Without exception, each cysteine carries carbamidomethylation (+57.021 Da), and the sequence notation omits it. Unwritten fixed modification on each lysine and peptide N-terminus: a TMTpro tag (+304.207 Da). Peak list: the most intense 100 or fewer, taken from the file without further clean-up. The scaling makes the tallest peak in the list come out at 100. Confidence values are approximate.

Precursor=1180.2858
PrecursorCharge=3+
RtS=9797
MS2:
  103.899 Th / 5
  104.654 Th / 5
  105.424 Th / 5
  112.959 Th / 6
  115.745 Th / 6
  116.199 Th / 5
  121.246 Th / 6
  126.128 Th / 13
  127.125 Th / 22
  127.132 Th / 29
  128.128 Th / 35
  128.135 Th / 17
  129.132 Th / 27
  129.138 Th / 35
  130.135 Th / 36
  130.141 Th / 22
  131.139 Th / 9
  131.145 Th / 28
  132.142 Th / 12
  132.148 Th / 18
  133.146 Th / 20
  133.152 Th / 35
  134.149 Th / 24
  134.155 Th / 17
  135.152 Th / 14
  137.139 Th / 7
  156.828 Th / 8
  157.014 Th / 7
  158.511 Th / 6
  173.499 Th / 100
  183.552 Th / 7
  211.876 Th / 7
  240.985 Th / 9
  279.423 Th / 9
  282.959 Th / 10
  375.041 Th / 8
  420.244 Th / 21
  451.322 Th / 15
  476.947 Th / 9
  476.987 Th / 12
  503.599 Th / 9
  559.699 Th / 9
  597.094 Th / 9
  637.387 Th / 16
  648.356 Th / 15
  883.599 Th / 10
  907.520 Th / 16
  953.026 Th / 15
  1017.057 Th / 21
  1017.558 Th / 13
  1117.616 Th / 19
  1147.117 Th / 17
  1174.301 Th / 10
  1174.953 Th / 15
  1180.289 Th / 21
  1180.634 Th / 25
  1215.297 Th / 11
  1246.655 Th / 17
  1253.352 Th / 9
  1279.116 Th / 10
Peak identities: 130.14 [reporter ion], 128.13 [reporter ion], 129.14 [reporter ion], 133.15 [reporter ion], 127.13 [reporter ion], 131.15 [reporter ion], 129.13 [reporter ion], 1180.63 [parent+++ isotope], 134.15 [reporter ion], 130.14 [reporter ion], 127.13 [reporter ion], 1017.06 [b12++], 1180.29 [parent+++], 420.24 [b1], 133.15 [reporter ion], 1117.62 [b7], 132.15 [reporter ion], 134.16 [reporter ion], 1147.12 [y17++], 1246.66 [b8], 128.14 [reporter ion], 907.52 [y7], 637.39 [y3], 953.03 [b11++], 648.36 [b3], 451.32 [y1], 135.15 [reporter ion], 126.13 [reporter ion], 1017.56 [b12++ isotope], 132.14 [reporter ion], 1174.30 [parent-H2O+++], 131.14 [reporter ion]
First choice: DVELNELEPEKQPMNAADGAAAGEK
Probability correct: 0.90
Calculated mass: 3537.8443 Da
Error: -2.5 ppm
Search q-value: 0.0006
Species: Mus musculus
Neutral mass: 3537.836 Da

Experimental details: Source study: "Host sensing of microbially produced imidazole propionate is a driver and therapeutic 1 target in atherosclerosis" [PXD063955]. Origin (species): Mus musculus. Proteins were subjected to digestion with trypsin. The peptide ions were fragmented by HCD; the mass spectrometer was Orbitrap Fusion.